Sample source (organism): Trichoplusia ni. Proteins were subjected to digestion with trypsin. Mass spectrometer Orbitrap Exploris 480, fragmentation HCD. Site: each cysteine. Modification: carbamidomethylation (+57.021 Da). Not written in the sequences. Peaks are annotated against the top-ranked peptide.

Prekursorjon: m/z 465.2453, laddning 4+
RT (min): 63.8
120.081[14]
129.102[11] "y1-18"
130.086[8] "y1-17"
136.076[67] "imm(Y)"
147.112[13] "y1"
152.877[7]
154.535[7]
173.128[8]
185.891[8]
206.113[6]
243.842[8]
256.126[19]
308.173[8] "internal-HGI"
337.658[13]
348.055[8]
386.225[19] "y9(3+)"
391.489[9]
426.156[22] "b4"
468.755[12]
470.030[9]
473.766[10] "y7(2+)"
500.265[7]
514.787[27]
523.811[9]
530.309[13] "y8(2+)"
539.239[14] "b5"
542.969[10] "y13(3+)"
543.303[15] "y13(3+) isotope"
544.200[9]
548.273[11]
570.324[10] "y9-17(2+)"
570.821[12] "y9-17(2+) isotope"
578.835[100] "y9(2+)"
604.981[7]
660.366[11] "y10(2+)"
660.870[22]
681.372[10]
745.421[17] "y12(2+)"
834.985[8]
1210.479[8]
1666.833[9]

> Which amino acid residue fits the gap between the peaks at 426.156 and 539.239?
Subtraction gives 113.083, which matches the residue mass of leucine or isoleucine (L/I) (113.084).

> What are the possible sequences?
ACHGIYPLRDVCIRK, probability 99%